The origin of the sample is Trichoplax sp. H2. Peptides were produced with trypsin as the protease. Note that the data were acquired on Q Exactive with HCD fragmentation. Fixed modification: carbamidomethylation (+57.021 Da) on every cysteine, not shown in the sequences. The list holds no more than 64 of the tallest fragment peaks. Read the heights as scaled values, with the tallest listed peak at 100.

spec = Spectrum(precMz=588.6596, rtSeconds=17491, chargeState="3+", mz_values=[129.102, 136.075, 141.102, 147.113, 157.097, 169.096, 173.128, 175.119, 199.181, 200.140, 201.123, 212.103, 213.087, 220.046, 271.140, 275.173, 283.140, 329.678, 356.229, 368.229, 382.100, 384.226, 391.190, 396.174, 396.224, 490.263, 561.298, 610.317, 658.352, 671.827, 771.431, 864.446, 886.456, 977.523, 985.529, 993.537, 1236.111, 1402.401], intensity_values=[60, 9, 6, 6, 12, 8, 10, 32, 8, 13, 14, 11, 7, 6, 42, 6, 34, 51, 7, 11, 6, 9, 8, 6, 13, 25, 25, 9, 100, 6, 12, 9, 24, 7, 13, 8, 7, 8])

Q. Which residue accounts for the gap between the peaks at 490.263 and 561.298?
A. The difference is 71.035, which corresponds to alanine (A), residue mass 71.037.

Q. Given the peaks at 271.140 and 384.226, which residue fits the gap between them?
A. Difference 113.086, in line with leucine or isoleucine (L/I) (residue mass 113.084).

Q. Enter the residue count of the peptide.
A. Number of residues: 17.

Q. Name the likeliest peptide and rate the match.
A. GVNLPNAIVDLPAVSER, probability 99%

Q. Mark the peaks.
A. 129.102 [a2] | 141.102 [internal PA-28] | 157.097 [b2] | 169.096 [internal PA] | 175.119 [y1] | 212.103 [internal PN] | 271.140 [b3] | 283.140 [internal PNA] | 329.678 [y6^2] | 356.229 [a4] | 384.226 [b4] | 391.190 [y3] | 396.224 [internal LPNA] | 490.263 [y4] | 561.298 [y5] | 610.317 [internal PNAIVD] | 658.352 [y6] | 771.431 [y7] | 886.456 [y8] | 985.529 [y9] | 993.537 [b10]